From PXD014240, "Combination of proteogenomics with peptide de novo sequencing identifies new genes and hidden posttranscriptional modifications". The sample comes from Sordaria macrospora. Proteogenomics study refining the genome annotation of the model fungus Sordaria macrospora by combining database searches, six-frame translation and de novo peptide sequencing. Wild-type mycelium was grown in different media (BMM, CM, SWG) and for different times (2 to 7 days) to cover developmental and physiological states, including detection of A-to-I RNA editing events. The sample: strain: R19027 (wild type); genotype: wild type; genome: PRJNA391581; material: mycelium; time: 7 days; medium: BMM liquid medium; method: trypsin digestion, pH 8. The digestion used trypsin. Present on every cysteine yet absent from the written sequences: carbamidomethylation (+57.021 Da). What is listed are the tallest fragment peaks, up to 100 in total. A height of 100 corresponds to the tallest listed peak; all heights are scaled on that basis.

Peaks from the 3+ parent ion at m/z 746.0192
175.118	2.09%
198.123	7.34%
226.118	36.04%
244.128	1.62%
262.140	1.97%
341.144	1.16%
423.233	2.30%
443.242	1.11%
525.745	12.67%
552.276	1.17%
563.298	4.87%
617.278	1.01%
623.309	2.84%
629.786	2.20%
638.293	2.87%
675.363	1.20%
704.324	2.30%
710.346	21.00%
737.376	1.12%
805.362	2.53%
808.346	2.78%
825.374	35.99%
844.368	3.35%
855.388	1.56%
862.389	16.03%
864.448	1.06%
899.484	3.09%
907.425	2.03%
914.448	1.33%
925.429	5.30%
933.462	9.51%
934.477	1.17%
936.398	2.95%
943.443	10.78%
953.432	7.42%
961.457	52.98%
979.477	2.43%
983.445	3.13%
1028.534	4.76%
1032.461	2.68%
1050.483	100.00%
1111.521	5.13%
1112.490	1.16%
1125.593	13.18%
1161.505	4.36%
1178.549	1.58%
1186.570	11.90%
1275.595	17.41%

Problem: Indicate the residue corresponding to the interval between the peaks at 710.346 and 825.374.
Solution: The gap equals 115.028 and corresponds to asparagine (N) with deamidation, which has a residue mass of 115.027.

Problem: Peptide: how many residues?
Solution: The peptide is 22 residues long.

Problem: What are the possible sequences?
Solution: KDATSGGSTGVPQPQN[Deamidated]SAETFR
Estimated probability: 98%

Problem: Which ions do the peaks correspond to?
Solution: 175.12 = y1; 423.23 = y3; 552.28 = y4; 623.31 = y5; 710.35 = y6; 825.37 = y7; 953.43 = y8; 1050.48 = y9; 525.75 = y9++; 1178.55 = y10; 1275.60 = y11; 638.29 = y11++; 244.13 = b2; 704.32 = b8; 805.36 = b9; 862.39 = b10; 961.46 = b11; 1186.57 = b13; 808.35 = y7-NH3; 936.40 = y8-NH3; 1161.51 = y10-NH3; 629.79 = y11-NH3++; 226.12 = b2-H2O; 943.44 = b11-H2O; 933.46 = a11; 341.14 = internal-PQN[Deamidated]